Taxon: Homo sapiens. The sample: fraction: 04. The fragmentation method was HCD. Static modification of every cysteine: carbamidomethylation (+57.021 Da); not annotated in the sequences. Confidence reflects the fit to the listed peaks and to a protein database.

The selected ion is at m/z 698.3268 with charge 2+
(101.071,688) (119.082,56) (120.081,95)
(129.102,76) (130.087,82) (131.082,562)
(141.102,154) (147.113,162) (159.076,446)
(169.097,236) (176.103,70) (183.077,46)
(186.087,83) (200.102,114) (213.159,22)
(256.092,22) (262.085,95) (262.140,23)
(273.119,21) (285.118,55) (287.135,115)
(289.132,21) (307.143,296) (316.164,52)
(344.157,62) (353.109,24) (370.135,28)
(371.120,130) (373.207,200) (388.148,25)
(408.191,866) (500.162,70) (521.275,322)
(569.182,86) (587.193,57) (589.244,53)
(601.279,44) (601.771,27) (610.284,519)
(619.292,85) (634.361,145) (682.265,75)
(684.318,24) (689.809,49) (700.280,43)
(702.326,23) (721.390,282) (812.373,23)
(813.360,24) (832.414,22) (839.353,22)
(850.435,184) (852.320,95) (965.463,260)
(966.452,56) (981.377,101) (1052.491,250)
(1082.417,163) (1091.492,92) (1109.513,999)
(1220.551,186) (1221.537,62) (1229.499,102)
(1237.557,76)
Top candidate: SAQGSDESLITCK [high, 99%]
Molecular formula: C55H94N16O24S; Precursor error: +3.1 ppm; Bond coverage: 11 of 12; Neutral mass: 1394.639 Da; Residues the ladder does not order: S1-A2
Assigned peaks: Q immonium 101.071 | y1-H2O 129.102 | y1-NH3 130.087 | a2 131.082 | y1 147.113 | b2 159.076 | int. QG 186.087 | int. AQ 200.102 | int. TC 262.085 | int. QGS 273.119 | b3 287.135 | y2-H2O 289.132 | y2 307.143 | a4 316.164 | b4 344.157 | int. QGSD 388.148 | y3 408.191 | y4 521.275 | y11-H2O++ 610.284 | y11++ 619.292 | y5 634.361 | prec-NH3++ 689.809 | y6 721.390 | y7 850.435 | y8 965.463 | y9 1052.491 | y10 1109.513 | y11-NH3 1220.551